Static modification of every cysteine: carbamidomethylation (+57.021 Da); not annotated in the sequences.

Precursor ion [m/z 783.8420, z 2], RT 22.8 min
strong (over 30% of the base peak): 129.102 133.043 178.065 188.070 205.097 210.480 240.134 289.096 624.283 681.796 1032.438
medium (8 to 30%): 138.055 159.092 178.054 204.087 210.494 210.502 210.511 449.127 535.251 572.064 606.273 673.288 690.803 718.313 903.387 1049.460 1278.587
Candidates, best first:
1. CQCIRGQEKSDW (prob. 0.99)
Monoisotopic mass: 1565.6715 Da
Share of listed intensity explained: 44%
Cleavages seen: 7 of 11
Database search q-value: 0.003
Neutral mass: 1565.669 Da
Order not fixed by the main ion series: C1-Q2, I4-R5, G6-Q7, K9-S10
Peak annotations:
y1 +W	205.097
y4 +KSD	535.251
y10	1278.587
b2 +CQ	289.096
b3 +C	449.127
b5 +IR	718.313
b7 +GQ	903.387
b8 +E	1032.438
b10^2 +KS	624.283
b11^2 +D	681.796
b11-NH3^2	673.288
a1	133.043
imm W	159.092

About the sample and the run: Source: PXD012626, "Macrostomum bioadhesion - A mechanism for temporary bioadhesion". Species sampled: Macrostomum lignano. Cleaved with chymotrypsin. Measured on Q Exactive (HCD).